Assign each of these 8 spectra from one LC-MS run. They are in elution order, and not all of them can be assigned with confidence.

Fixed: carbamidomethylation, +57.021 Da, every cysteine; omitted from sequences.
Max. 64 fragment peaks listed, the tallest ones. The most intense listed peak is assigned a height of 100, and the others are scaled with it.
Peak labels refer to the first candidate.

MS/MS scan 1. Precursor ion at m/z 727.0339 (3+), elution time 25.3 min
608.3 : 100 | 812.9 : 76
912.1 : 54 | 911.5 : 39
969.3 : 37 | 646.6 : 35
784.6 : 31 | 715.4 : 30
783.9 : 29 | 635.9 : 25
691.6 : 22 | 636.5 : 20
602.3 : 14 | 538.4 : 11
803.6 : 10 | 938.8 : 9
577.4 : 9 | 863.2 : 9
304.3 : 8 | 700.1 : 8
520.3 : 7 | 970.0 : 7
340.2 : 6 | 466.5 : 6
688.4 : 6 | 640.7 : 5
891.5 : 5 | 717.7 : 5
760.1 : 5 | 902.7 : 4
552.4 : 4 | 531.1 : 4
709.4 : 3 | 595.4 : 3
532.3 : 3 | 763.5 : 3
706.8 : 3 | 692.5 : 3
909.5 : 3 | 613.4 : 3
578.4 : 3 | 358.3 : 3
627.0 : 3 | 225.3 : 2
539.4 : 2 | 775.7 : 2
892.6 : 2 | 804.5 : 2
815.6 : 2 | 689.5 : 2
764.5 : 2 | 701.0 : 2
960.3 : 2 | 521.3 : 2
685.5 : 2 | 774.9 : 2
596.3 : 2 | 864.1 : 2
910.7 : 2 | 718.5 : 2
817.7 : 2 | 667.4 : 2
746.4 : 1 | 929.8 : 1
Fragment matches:
304.3 → y2 +ER
532.3 → y4 +ID
688.4 → y6 +GV
803.6 → y7 +N[+0.9840]
635.9 → y11++
700.1 → y12++ +Q
783.9 → y14++ +PA
812.9 → y15++ +G
863.2 → y16++ +T
911.5 → y17++ +P
608.3 → y17+++
969.3 → y18++ +D
646.6 → y18+++
358.3 → b3 +ELD
909.5 → b9
938.8 → b18++
602.3 → y17-H2O+++
225.3 → b2-H2O
340.2 → b3-H2O
538.4 → b5-H2O
595.4 → b6-H2O
763.5 → b8-H2O
891.5 → b9-H2O
539.4 → b5-H2O M+1
596.3 → b6-H2O M+1
689.5 → y6 M+1
764.5 → b8-H2O M+1
804.5 → y7 M+1
892.6 → b9-H2O M+1
910.7 → b9 M+1
Proposed peptides:
* ELDPTGPAQPIEKN[+0.9840]GVIDER (prob. 0.98)

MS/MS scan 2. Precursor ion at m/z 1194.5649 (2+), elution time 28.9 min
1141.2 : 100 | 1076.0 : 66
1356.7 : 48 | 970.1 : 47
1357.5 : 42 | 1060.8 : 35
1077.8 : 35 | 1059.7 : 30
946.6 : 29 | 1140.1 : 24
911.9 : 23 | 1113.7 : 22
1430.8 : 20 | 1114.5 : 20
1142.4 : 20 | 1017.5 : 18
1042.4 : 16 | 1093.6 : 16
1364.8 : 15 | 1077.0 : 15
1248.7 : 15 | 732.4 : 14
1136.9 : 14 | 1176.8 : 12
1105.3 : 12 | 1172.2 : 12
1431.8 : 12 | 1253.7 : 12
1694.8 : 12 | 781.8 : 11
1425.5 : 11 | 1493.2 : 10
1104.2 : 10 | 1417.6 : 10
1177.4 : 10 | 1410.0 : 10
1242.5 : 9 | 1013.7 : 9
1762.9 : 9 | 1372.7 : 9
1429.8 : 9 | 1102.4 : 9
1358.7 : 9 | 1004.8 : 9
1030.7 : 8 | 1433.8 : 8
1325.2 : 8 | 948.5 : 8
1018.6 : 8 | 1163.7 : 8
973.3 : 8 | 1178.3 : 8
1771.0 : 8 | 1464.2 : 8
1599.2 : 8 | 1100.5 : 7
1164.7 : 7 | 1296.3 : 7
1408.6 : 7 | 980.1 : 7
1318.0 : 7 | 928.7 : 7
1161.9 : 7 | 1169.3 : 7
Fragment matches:
732.4 → y7
946.6 → y9 +TL
1017.5 → y10 +A
980.1 → y18++
1093.6 → y21++ +GAV
1242.5 → b12
1771.0 → b17
928.7 → y9-H2O
1425.5 → b14-NH3
973.3 → a10
1018.6 → y10 M+1
Proposed peptides:
* DSGAVNNN[+0.9840]NNIQEATLNAELASK (prob. 0.20)
* DSGAVNN[+0.9840]NNNIQEATLNAELASK (prob. 0.15)
* DSGAVNNNN[+0.9840]NIQEATLNAELASK (prob. 0.15)
* DSGAVNNNNN[+0.9840]IQEATLNAELASK (prob. 0.15)
Localization is not certain.

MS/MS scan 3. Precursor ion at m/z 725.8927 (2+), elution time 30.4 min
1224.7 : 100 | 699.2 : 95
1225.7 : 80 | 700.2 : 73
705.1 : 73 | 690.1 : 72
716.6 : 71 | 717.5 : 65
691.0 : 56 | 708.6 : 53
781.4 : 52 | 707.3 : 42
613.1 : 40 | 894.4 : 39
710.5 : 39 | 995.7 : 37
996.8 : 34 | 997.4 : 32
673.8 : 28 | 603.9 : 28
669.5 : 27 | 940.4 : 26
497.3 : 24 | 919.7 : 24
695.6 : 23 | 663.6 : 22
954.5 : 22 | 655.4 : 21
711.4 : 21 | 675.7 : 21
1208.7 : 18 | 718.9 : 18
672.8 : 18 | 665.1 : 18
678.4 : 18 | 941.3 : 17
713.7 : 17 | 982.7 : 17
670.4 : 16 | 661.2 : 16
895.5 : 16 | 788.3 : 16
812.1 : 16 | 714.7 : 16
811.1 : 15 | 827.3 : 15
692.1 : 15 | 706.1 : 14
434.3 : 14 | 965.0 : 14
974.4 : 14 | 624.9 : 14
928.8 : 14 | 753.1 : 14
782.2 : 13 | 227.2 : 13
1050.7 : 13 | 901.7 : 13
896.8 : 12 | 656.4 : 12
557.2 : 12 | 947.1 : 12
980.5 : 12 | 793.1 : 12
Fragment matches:
710.5 → y6
781.4 → y7 +A
894.4 → y8 +L
995.7 → y9 +T
1224.7 → y11 +NN[+0.9840]
613.1 → y11++
669.5 → y12++ +I
227.2 → b2 +II
716.6 → parent-H2O++
711.4 → y6 M+1
782.2 → y7 M+1
895.5 → y8 M+1
1225.7 → y11 M+1
Proposed peptides:
* IINN[+0.9840]TLASAYLEK (prob. 0.60)
* IIN[+0.9840]NTLASAYLEK (prob. 0.35)
Localization is not certain.

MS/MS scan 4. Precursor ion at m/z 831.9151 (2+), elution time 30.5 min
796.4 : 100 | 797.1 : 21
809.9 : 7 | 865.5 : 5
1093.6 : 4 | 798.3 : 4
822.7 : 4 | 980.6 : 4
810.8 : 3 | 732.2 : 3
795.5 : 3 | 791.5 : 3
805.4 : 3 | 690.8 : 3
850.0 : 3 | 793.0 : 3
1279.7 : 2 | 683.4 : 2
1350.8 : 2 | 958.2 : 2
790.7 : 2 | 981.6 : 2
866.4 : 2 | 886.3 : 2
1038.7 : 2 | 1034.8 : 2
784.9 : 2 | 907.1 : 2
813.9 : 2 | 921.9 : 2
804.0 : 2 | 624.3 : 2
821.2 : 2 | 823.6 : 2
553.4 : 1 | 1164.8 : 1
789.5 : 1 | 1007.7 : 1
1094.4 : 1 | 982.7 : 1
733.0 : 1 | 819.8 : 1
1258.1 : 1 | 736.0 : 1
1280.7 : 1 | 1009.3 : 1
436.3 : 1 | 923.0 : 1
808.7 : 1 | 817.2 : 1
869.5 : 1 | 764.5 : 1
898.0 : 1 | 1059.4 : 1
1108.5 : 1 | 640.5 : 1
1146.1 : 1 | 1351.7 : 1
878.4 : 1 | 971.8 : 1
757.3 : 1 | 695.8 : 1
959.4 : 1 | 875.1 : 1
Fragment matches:
865.5 → y7
980.6 → y8 +D
1093.6 → y9 +L
1279.7 → y11 +N[+0.9840]A
1350.8 → y12 +A
796.4 → y14++ +QI
683.4 → b7
866.4 → y7 M+1
981.6 → y8 M+1
1094.4 → y9 M+1
1280.7 → y11 M+1
1351.7 → y12 M+1
Proposed peptides:
* AQIAN[+0.9840]ALDPEYLESK (prob. 0.95)

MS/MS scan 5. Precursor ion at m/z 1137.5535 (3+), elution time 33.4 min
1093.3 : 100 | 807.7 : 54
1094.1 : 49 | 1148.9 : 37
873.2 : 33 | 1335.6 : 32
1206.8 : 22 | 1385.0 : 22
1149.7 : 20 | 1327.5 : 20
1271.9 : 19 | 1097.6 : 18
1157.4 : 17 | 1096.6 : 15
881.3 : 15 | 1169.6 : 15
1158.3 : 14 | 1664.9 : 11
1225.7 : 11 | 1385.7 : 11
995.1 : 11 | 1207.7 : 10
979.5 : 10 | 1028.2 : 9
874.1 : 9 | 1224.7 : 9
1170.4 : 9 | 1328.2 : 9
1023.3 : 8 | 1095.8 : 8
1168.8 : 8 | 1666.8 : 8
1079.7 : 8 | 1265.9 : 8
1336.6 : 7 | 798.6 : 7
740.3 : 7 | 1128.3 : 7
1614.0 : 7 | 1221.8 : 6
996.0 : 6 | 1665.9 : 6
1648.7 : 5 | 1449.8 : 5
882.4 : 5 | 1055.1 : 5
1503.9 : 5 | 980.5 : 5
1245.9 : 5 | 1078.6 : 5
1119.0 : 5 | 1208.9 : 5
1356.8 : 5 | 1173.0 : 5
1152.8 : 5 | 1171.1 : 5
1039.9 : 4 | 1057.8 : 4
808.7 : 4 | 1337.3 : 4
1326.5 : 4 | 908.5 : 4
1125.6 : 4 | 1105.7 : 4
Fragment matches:
1614.0 → y15
807.7 → y15++
881.3 → y16++ +F
995.1 → y18++ +DL
1093.3 → y20++ +PV
1157.4 → y21++ +Q
1206.8 → y22++ +V
1335.6 → y24++ +QE
1385.0 → y25++ +V
740.3 → b6
1096.6 → b9 +QEV
1224.7 → b10 +Q
1648.7 → b14
1337.3 → b24++
979.5 → b8-H2O
1078.6 → b9-H2O
1328.2 → b24-H2O++
Proposed peptides:
* EYGYQVQEVQPVDLFPGTGHVETVCSLTQK isolated at M+2 (prob. 0.85)

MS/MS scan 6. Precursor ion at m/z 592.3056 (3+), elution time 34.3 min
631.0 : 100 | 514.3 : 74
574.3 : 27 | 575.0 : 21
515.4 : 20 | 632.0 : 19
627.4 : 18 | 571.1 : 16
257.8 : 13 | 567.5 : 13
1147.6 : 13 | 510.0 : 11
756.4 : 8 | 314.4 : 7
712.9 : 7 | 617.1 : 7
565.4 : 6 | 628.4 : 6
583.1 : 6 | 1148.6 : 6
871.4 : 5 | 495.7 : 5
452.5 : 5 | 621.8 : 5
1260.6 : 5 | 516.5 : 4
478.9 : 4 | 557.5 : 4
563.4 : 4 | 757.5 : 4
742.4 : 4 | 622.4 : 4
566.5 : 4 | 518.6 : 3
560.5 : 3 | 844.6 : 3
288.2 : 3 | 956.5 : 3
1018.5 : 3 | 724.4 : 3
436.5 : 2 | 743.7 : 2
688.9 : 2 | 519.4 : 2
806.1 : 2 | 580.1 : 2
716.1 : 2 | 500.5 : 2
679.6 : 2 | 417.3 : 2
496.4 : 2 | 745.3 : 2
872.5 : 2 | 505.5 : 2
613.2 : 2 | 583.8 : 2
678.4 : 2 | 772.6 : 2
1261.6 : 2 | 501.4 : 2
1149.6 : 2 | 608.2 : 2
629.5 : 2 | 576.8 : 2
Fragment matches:
288.2 → y2 +IR
417.3 → y3 +E
514.3 → y4 +P
257.8 → y4++
627.4 → y5 +L
314.4 → y5++
756.4 → y6 +E
452.5 → y7++ +F
716.1 → y11++
742.4 → b6
871.4 → b7 +E
436.5 → b7++
1018.5 → b8 +F
510.0 → b8++
1147.6 → b9 +E
574.3 → b9++
1260.6 → b10 +L
631.0 → b10++
679.6 → b11++ +P
496.4 → y4-H2O
724.4 → b6-H2O
515.4 → y4 M+1
628.4 → y5 M+1
757.5 → y6 M+1
872.5 → b7 M+1
1148.6 → b9 M+1
1261.6 → b10 M+1
Proposed peptides:
* DDLRLEEFELPEIR isolated at M+1 (prob. 0.99)

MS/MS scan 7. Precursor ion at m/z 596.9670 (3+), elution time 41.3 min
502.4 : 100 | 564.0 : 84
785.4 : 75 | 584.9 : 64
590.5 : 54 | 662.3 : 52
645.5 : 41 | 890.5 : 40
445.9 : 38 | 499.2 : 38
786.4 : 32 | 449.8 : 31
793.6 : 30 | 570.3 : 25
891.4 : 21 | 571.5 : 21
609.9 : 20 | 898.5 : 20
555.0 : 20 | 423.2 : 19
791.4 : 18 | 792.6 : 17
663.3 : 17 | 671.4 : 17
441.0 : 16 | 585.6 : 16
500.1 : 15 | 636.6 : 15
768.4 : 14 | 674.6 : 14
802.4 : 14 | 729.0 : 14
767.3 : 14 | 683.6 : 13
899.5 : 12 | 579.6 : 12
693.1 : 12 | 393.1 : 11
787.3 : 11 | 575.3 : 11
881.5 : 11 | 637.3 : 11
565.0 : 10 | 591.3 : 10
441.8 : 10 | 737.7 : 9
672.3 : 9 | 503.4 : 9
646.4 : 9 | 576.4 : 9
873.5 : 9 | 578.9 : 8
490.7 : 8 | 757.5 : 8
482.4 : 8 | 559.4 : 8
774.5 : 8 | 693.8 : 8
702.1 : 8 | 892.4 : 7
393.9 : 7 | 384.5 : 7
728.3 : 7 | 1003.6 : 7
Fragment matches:
423.2 → y3 +FEK
570.3 → y4 +F
671.4 → y5 +T
785.4 → y6 +N
898.5 → y7 +I
449.8 → y7++
564.0 → y9++ +EV
645.5 → y10++ +Y
702.1 → y11++ +L
737.7 → y12++ +A
499.2 → b5
662.3 → b6 +Y
791.4 → b7 +E
890.5 → b8 +V
445.9 → b8++
1003.6 → b9 +I
502.4 → b9++
559.4 → b10++ +N
609.9 → b11++ +T
683.6 → b12++ +F
767.3 → y6-H2O
768.4 → y6-NH3
728.3 → y12-H2O++
482.4 → b5-NH3
500.1 → b5 M+1
663.3 → b6 M+1
672.3 → y5 M+1
786.4 → y6 M+1
891.4 → b8 M+1
899.5 → y7 M+1
Proposed peptides:
* ANEALYEVINTFFEK isolated at M+1 (prob. 0.99)

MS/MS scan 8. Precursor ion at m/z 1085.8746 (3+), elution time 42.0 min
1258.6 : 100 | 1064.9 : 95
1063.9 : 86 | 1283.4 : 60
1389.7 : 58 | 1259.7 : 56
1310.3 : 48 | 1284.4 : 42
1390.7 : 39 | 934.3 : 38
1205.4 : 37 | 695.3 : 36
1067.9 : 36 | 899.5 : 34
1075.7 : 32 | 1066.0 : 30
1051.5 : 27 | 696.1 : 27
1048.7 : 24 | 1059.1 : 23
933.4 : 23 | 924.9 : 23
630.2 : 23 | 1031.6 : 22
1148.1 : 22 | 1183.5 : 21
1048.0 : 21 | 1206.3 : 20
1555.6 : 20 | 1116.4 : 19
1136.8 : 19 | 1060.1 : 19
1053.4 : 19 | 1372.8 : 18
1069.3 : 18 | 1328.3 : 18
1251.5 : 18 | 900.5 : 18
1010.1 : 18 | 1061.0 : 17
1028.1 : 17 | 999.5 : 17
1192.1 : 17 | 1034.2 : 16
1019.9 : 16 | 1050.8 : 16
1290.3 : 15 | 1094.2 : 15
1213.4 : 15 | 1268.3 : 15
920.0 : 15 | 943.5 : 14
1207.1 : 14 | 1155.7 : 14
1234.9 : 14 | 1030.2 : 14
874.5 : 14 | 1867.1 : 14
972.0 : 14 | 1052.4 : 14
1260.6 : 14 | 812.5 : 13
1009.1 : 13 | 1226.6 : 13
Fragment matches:
812.5 → y7
899.5 → y8 +S
1258.6 → y11 +PYV
630.2 → y11++
1389.7 → y12 +M
695.3 → y12++
1019.9 → y18++
1148.1 → y21++ +SGL
874.5 → b9
1048.7 → b11 +SS
1867.1 → b19
934.3 → b19++
999.5 → b20++ +M
1048.0 → b21++ +P
1251.5 → b25++
1555.6 → b30++
900.5 → y8 M+1
1259.7 → y11 M+1
1390.7 → y12 M+1
Proposed peptides:
* AVAIASYVVSSGLN[+0.9840]TYLGVMPYVSGSENFMK (prob. 0.65)
* AVAIASYVVSSGLNTYLGVMPYVSGSENFMK isolated at M+1 (prob. 0.25)
Either deamidation, or the instrument picked a heavier isotope.

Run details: The sample originates from Eubacterium limosum. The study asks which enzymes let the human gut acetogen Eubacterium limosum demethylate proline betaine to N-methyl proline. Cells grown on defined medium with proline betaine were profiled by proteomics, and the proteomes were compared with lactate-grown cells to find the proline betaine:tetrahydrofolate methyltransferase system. Recorded for this sample: strain: ATCC 8486; material: cells; medium: defined medium with 50 mM proline betaine; treatment: growth substrate proline betaine. Digestion of the proteins employed trypsin. Instrument of acquisition: Orbitrap Fusion. MS2 resolution: low (0.5 m/z tolerance).